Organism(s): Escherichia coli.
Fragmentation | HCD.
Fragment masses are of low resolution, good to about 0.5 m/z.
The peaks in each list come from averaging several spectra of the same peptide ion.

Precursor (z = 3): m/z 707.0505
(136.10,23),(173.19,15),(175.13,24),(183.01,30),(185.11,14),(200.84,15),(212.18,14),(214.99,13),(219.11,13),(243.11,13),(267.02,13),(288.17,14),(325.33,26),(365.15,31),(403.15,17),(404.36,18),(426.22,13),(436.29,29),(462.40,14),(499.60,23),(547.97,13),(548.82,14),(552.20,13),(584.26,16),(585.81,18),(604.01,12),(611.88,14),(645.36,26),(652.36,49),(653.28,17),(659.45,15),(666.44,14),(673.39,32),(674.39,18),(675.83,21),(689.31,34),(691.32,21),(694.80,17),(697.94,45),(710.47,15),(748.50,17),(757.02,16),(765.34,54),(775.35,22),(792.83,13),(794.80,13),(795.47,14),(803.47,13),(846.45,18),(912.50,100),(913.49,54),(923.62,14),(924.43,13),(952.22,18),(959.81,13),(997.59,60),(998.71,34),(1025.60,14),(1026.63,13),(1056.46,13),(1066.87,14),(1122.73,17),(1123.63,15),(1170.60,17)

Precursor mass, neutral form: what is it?
2118.130 Da, where the mass equals 3 times (m/z − 1.00728).

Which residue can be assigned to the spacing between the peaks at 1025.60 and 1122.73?
A gap of 97.13 fits proline (P), residue mass 97.05.

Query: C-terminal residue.
Arginine, R.

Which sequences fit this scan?
KTLAQMPINPLFITDFNR (confident, 99%)

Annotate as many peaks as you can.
{"y1": 175.13, "b2-H2O": 212.18, "b3-H2O": 325.33, "y3": 436.29, "b9++": 499.60, "b10++": 547.97, "y5": 652.36, "y5 isotope": 653.28, "b6": 673.39, "b6 isotope": 674.39, "y6": 765.34, "y7": 912.50, "y7 isotope": 913.49, "b9": 997.59, "b9 isotope": 998.71, "y8": 1025.60, "y9": 1122.73, "y9 isotope": 1123.63}